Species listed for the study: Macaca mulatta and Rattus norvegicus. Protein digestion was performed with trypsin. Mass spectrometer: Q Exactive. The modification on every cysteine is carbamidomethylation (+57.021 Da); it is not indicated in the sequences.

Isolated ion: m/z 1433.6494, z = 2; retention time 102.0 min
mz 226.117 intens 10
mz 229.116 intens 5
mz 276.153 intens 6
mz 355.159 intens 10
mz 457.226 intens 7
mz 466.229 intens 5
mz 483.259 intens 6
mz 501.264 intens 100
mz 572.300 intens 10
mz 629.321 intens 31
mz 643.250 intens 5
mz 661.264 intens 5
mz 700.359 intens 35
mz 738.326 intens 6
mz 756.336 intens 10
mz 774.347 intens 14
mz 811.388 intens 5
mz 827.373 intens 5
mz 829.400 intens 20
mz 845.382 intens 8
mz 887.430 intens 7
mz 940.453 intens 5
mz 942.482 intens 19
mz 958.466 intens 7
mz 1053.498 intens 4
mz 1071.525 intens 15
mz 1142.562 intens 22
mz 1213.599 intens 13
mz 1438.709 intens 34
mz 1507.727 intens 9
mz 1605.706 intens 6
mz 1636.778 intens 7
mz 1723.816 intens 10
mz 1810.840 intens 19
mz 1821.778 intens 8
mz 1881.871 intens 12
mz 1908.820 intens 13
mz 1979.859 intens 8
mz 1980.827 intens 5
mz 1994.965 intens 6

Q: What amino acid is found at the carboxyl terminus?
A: Lysine, symbol K.

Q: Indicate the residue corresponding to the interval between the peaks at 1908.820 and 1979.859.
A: A residue mass of 71.037, that of alanine (A), matches the observed gap of 71.039.

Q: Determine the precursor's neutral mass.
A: From (m/z − 1.00728) × 2 we get 2865.284 Da.

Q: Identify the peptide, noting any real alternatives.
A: IDVESTELASSES(ph)PQAAELEAGAPQEK
Confidence in the match: almost certain, 99%
Close rivals: none

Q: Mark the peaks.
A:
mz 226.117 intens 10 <internal PQ>
mz 229.116 intens 5 <b2>
mz 276.153 intens 6 <y2>
mz 355.159 intens 10 <internal PQE>
mz 457.226 intens 7 <b4>
mz 466.229 intens 5 <n/a>
mz 483.259 intens 6 <n/a>
mz 501.264 intens 100 <y4>
mz 572.300 intens 10 <y5>
mz 629.321 intens 31 <y6>
mz 643.250 intens 5 <n/a>
mz 661.264 intens 5 <n/a>
mz 700.359 intens 35 <y7>
mz 738.326 intens 6 <n/a>
mz 756.336 intens 10 <b7-H2O>
mz 774.347 intens 14 <b7>
mz 811.388 intens 5 <y8-H2O>
mz 827.373 intens 5 <n/a>
mz 829.400 intens 20 <y8>
mz 845.382 intens 8 <n/a>
mz 887.430 intens 7 <b8>
mz 940.453 intens 5 <b9-H2O>
mz 942.482 intens 19 <y9>
mz 958.466 intens 7 <b9>
mz 1053.498 intens 4 <n/a>
mz 1071.525 intens 15 <y10>
mz 1142.562 intens 22 <y11>
mz 1213.599 intens 13 <y12>
mz 1438.709 intens 34 <y14>
mz 1507.727 intens 9 <y15-H3PO4>
mz 1605.706 intens 6 <y15>
mz 1636.778 intens 7 <y16-H3PO4>
mz 1723.816 intens 10 <y17-H3PO4>
mz 1810.840 intens 19 <y18-H3PO4>
mz 1821.778 intens 8 <y17>
mz 1881.871 intens 12 <y19-H3PO4>
mz 1908.820 intens 13 <y18>
mz 1979.859 intens 8 <y19>
mz 1980.827 intens 5 <n/a>
mz 1994.965 intens 6 <y20-H3PO4>

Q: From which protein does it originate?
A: Amphiphysin (Amph, O08838, Rattus norvegicus), residues 502 to 528.

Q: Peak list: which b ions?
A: b2, b4, b7, b8 and b9.

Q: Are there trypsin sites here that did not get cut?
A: None.

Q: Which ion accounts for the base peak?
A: m/z 501.264 corresponds to y4, i.e. the last 4 residues (PQEK), charge 1+.